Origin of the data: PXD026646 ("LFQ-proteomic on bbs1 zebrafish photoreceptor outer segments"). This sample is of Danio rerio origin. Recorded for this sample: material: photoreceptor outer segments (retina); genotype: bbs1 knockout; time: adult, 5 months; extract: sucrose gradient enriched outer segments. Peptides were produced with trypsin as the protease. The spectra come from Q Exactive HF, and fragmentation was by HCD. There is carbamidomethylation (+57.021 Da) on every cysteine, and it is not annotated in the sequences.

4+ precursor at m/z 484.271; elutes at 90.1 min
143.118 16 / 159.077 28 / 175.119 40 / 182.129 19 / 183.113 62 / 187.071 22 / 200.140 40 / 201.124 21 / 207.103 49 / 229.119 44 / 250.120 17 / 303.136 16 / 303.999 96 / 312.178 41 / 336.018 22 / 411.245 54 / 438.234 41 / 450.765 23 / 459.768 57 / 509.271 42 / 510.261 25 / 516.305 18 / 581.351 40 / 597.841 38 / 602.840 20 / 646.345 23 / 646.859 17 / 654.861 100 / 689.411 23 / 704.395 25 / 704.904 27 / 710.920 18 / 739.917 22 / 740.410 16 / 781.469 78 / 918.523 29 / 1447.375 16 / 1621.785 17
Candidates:
#1 QVLDAVNYLHSLGIVHR (very strong)
PTMs: none | Monoisotopic mass: 1933.0534 Da | Explained intensity: 70% | Cleavages seen: 11 of 16 | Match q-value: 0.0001 | Species: Danio rerio | Residues the ladder does not order: Q1-D4, S11-L12, G13-I14
Peaks accounted for: int. DA-28 = 159.077 | y1 = 175.119 | int. SL-18 = 183.113 | int. DA = 187.071 | a2 = 200.140 | int. SL = 201.124 | int. LD = 229.119 | y2 = 312.178 | y3 = 411.245 | b4-18 = 438.234 | y8-18^2 = 450.765 | y8^2 = 459.768 | b5-18 = 509.271 | b5-17 = 510.261 | y9^2 = 516.305 | y5 = 581.351 | y10^2 = 597.841 | y11-17^2 = 646.345 | y11^2 = 654.861 | y12^2 = 704.395 | y13^2 = 739.917 | y7 = 781.469 | y8 = 918.523